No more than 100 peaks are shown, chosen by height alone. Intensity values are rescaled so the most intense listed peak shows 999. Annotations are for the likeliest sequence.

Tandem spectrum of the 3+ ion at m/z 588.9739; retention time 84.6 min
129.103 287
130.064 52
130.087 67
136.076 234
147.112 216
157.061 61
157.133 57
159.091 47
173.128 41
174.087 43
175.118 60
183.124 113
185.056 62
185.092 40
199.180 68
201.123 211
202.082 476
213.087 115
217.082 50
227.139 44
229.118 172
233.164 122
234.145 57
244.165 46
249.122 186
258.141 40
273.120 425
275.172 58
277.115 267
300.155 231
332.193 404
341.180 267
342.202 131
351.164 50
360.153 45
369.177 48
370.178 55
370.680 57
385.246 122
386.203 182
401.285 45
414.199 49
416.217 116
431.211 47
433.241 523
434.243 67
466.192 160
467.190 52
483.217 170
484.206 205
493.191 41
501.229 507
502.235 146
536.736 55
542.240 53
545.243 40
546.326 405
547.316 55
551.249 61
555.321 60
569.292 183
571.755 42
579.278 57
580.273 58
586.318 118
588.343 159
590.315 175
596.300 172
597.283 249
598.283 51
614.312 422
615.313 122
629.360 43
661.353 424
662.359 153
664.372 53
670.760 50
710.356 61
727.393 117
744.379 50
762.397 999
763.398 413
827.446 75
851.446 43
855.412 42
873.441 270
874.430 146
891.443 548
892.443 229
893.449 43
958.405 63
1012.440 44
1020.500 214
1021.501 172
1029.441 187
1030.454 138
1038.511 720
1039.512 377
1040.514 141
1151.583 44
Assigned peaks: 129.103 y1-H2O, 130.087 y1-NH3, 147.112 y1, 174.087 a2, 185.056 b2-NH3, 201.123 int(LD-CO), 202.082 b2, 217.082 int(TD), 229.118 int(LD), 249.122 int(FQ(+0.98)-CO), 258.141 y2-NH3, 273.120 b3, 275.172 y2, 277.115 int(FQ(+0.98)), 300.155 int(ALD), 332.193 y3, 342.202 int(LDI), 369.177 b4-NH3, 386.203 b4, 414.199 int(NALD), 416.217 y4-NH3, 431.211 int(TDLT), 433.241 y4, 434.243 y4 isotope, 483.217 b5-H2O, 484.206 b5-NH3, 493.191 int(FQ(+0.98)TD), 501.229 b5, 502.235 b5 isotope, 546.326 y5, 586.318 a6, 596.300 b6-H2O, 597.283 b6-NH3, 598.283 b6-NH3 isotope, 614.312 b6, 615.313 b6 isotope, 661.353 y6, 662.359 y6 isotope, 727.393 b7, 744.379 y7-H2O, 762.397 y7, 763.398 y7 isotope, 873.441 y8-H2O, 891.443 y8, 892.443 y8 isotope, 893.449 y8 2nd isotope, 1020.500 y9-H2O, 1021.501 y9-H2O isotope, 1038.511 y9, 1039.512 y9 isotope, 1040.514 y9 2nd isotope, 1151.583 y10
Best match: SNALDIIFQ(+0.98)TDLTGQK
Certainty: near certain
Elemental formula: C77H125N19O28
Calculated monoisotopic mass: 1763.8941 Da
Matched intensity: 75%

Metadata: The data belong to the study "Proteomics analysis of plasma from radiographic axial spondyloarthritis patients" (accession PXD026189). Sample from Homo sapiens. Recorded for this sample: material: depleted plasma; treatment: adalimumab; clinical group: axial spondyloarthritis, non-responder. Cleaved with trypsin. Data were collected on Q Exactive HF.